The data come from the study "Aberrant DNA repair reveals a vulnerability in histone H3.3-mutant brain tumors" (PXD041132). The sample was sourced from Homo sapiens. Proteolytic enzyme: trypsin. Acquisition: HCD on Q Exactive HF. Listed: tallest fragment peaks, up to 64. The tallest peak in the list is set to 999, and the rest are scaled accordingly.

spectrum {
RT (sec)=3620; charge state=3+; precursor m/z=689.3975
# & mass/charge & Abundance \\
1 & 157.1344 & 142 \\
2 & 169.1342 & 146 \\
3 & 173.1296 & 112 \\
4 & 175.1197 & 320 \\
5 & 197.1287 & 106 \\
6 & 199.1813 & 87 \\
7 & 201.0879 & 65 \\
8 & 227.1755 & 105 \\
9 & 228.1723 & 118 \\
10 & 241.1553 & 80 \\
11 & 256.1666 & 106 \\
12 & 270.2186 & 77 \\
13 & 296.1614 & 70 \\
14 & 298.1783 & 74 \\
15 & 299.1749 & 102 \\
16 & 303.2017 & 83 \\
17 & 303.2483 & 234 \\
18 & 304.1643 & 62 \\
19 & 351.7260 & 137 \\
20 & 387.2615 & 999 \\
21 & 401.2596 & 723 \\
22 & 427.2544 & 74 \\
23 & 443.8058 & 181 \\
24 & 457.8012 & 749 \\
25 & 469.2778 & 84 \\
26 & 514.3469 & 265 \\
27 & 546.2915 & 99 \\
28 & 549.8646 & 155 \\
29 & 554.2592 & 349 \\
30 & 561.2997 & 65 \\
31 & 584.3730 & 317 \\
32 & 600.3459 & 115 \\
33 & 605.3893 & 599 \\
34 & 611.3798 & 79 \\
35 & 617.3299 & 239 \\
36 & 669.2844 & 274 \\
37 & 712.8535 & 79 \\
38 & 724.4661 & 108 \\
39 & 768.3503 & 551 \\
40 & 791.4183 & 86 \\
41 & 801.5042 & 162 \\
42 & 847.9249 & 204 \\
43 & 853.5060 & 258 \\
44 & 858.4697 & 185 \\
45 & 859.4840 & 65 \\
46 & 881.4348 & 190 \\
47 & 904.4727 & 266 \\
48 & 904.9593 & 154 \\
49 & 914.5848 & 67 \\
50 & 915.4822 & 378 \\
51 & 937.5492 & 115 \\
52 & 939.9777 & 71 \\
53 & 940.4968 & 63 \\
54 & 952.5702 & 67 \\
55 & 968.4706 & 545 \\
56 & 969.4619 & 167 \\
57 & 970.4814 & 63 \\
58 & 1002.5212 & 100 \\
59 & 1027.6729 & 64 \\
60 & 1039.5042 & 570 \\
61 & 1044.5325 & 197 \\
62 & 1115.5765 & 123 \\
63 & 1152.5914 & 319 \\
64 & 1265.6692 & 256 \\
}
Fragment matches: 175.1197: y1, 304.1643: y2, 554.2592: y4, 669.2844: y5, 768.3503: y6, 881.4348: y7, 968.4706: y8, 1039.5042: y9, 1152.5914: y10, 1265.6692: y11, 605.3893: b5, 303.2017: b5²⁺, 351.7260: b6²⁺, 801.5042: b7, 401.2596: b7²⁺, 914.5848: b8, 457.8012: b8²⁺, 1027.6729: b9, 514.3469: b9²⁺, 549.8646: b10²⁺, 791.4183: y14-NH3²⁺, 584.3730: b11-H2O²⁺, 169.1342: int. PV-CO, 197.1287: int. PV, 199.1813: int. IL-CO, 227.1755: int. IL
Candidate peptides:
* VVRLHPVILASIVDSYER (confidence 99%)
PTMs: none | Formula: C94H156N26O26 | Calculated monoisotopic mass: 2065.1684 Da | Share of listed intensity explained: 56% | Bonds covered: 12 of 17 | From protein: Eukaryotic translation initiation factor 3 subunit F (EIF3F, O00303) | Taxon: Homo sapiens